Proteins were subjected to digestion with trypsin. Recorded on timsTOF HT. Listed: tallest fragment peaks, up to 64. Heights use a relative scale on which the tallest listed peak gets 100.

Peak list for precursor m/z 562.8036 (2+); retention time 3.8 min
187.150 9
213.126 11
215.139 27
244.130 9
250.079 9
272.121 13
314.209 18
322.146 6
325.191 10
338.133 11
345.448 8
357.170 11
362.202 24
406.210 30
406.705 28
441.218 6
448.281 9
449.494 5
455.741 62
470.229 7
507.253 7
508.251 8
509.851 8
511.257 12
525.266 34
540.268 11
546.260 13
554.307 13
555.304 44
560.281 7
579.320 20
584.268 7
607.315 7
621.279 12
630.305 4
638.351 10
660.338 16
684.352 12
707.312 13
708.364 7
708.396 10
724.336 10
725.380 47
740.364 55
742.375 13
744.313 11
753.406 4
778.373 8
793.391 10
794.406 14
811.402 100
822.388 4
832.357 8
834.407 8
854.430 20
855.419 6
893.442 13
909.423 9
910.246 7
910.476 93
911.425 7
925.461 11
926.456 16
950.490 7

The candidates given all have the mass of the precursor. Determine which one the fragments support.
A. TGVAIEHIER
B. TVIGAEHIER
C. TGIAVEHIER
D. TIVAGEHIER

Answer: D
Per candidate, the matched b and y ions number 3 for A, 6 for B, 3 for C and 10 for D.

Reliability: 99%
Marked peaks: 811.402 -> y7, 910.476 -> y8, 455.741 -> y8++, 740.364 -> y6, 406.210 -> y7++, 215.139 -> b2, 314.209 -> b3, 554.307 -> y4, 893.442 -> y8-NH3, 793.391 -> y7-H2O, 708.364 -> b7, 950.490 -> b9